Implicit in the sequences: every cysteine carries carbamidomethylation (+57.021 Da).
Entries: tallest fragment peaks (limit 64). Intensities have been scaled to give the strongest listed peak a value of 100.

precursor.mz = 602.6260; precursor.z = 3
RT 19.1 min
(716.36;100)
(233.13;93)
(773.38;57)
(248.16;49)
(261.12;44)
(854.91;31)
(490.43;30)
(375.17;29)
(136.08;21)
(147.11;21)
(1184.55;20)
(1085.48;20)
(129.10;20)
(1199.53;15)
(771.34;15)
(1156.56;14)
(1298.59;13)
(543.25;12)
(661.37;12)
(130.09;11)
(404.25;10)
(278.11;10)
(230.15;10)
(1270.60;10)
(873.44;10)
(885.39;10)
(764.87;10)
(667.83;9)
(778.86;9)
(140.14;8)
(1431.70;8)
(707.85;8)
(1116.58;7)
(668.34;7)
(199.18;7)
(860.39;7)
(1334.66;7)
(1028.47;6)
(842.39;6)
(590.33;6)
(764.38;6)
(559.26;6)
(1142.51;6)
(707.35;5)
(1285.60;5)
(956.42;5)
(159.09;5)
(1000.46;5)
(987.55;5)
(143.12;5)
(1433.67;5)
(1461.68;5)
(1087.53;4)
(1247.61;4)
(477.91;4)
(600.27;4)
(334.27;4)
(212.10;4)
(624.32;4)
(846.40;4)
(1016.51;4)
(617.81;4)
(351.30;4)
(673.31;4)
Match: PYNPSMSRPDAWGVTK, confident
Chemical formula: C80H120N22O24S
Monoisotopic mass: 1804.8567 Da
Error: -0.3 ppm
Explained intensity: 71%
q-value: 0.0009
Protein's organism: Mus musculus
Residues whose order the peaks leave open: S7-R8, P9-D10, G13-V14
What each peak is:
(716.36;100) <y13^2+>
(233.13;93) <a2>
(773.38;57) <y14^2+>
(248.16;49) <y2>
(261.12;44) <b2>
(854.91;31) <y15^2+>
(490.43;30) <none>
(375.17;29) <b3>
(136.08;21) <Y immonium>
(147.11;21) <y1>
(1184.55;20) <none>
(1085.48;20) <none>
(129.10;20) <y1-H2O>
(1199.53;15) <none>
(771.34;15) <b14-NH3^2+>
(1156.56;14) <none>
(1298.59;13) <none>
(543.25;12) <none>
(661.37;12) <y6>
(130.09;11) <y1-NH3>
(404.25;10) <y4>
(278.11;10) <internal YN>
(230.15;10) <y2-H2O>
(1270.60;10) <none>
(873.44;10) <y8>
(885.39;10) <none>
(764.87;10) <y14-NH3^2+>
(667.83;9) <y12^2+>
(778.86;9) <none>
(140.14;8) <none>
(1431.70;8) <y13>
(707.85;8) <y13-H2O^2+ iso1>
(1116.58;7) <y10>
(668.34;7) <none>
(199.18;7) <none>
(860.39;7) <none>
(1334.66;7) <y12>
(1028.47;6) <none>
(842.39;6) <none>
(590.33;6) <y5>
(764.38;6) <y14-H2O^2+>
(559.26;6) <internal PSMSR>
(1142.51;6) <none>
(707.35;5) <y13-H2O^2+>
(1285.60;5) <none>
(956.42;5) <none>
(159.09;5) <W immonium>
(1000.46;5) <none>
(987.55;5) <none>
(143.12;5) <none>
(1433.67;5) <none>
(1461.68;5) <none>
(1087.53;4) <none>
(1247.61;4) <y11>
(477.91;4) <y13^3+>
(600.27;4) <none>
(334.27;4) <none>
(212.10;4) <internal NP>
(624.32;4) <y11^2+>
(846.40;4) <y15-NH3^2+>
(1016.51;4) <none>
(617.81;4) <none>
(351.30;4) <none>
(673.31;4) <none>

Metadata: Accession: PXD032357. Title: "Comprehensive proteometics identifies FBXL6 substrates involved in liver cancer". The sample was taken from Mus musculus. Sample details: material: liver tissue; health: normal tissue. Protease for the digest: trypsin. The fragmentation method was HCD, and the measurements were made on Orbitrap Fusion.